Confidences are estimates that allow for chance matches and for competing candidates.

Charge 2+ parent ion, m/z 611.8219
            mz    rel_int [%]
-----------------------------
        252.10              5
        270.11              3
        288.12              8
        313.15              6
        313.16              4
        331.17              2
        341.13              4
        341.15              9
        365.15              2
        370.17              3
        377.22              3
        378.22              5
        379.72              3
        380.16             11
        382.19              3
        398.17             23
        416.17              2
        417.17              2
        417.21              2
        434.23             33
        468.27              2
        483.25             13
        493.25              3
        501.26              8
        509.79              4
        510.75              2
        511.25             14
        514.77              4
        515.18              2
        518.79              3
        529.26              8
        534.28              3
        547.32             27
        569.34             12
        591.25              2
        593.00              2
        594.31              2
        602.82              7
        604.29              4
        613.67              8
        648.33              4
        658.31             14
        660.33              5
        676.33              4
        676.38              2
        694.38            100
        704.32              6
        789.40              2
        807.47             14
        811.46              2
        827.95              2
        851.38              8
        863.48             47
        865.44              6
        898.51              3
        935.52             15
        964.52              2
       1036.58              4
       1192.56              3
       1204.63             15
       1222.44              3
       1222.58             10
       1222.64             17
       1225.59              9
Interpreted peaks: y4 (434.23); y5 +L (547.32); y6 +F (694.38); y7 +I (807.47); y9 +AG (935.52); y9^2 (468.27); y10 +T (1036.58); y10^2 (518.79); b3 +EGT (288.12); b5 +AG (416.17); b6 +I (529.26); b7 +F (676.33); b8 +L (789.40); y4-NH3 (417.21); y6-H2O (676.38); y10-H2O^2 (509.79); b3-H2O (270.11); b4-H2O (341.15); b5-H2O (398.17); b6-H2O (511.25); b7-H2O (658.31); a7 (648.33); p-H2O^2 (602.82); p (1222.64)
Top candidate: EGTAGIFLGTTR (prob. 99%)
Molecular formula: C53H87N15O18
Calculated monoisotopic mass: 1221.6354 Da
Cleavages seen: 6 of 11
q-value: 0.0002
Source protein: SLA1 homology domain-containing protein (Amuc_1423, B2UKX2)
Species: Akkermansia muciniphila
Residues whose order the peaks leave open: E1-G2, A4-G5, G9-R12

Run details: The sample was sourced from Akkermansia muciniphila ATCC BAA-835. Experimental condition: strain: ATCC BAA-835; treatment: monoculture; medium: BHI base medium; material: cell pellet; time: 24 h. The protease here was trypsin. The measurements were made on timsTOF Pro.